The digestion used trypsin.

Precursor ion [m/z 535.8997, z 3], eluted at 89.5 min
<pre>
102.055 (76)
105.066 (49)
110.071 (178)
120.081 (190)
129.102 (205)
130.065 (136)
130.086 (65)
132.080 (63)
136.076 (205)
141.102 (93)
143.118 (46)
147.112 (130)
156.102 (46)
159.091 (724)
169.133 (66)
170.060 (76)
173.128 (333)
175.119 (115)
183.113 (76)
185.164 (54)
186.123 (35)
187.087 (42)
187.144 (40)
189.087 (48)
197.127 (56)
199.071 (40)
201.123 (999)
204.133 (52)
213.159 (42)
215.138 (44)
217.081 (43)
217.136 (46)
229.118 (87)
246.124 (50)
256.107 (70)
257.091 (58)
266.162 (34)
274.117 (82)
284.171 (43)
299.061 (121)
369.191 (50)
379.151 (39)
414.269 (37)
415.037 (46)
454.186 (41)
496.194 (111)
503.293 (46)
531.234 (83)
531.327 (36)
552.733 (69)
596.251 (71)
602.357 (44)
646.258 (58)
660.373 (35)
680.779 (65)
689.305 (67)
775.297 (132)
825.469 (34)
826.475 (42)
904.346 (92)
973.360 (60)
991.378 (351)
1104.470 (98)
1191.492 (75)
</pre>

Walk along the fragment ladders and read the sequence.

The precursor has m/z 535.8997 and charge 3+, which gives a neutral mass of 1604.677 Da.

In the y series, reading runs from the C-terminus and begins at water plus a proton (19.018):
y1 147.112: +128.094 = K
y2 284.171: +137.059 = H
y4 531.234: +247.063 = a gap (could be C(+57.02) + S, in either order)
y5 646.258: +115.024 = D
y6 775.297: +129.039 = E
y7 904.346: +129.049 = E
y8 991.378: +87.032 = S
y9 1104.470: +113.092 = L/I
y10 1191.492: +87.022 = S
Going from the last y ion to the whole peptide (MH+): 414.19 = an unassigned stretch

Result: <414.19>SLSEED<247.063>HK, incomplete where a mass is shown. Any L could be I.

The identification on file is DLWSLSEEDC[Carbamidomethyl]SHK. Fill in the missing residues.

414.19: DLW, 414.190 by calculation
247.063: C[Carbamidomethyl]S, 247.063 by calculation
The whole peptide comes to 1604.678 Da, against 1604.677 measured.

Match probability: 99%
Peak assignments:
y1+ 147.112
y2+ 284.171
y4+ 531.234
y5+ 646.258
y6+ 775.297
y7+ 904.346
y8+ 991.378
y8++ 496.194
y9+ 1104.470
y9++ 552.733
y10+ 1191.492
y10++ 596.251
b2+ 229.118
y1-H2O+ 129.102
y1-NH3+ 130.086
y2-H2O+ 266.162
y6-H2O++ 379.151
y8-H2O+ 973.360
y11-NH3++ 680.779
a2+ 201.123
int SE-CO 189.087
int SE-H2O 199.071
int SE 217.081
int WS-CO 246.124
int WS-H2O 256.107
int WS 274.117
Imm-E 102.055
Imm-H 110.071
Imm-W 159.091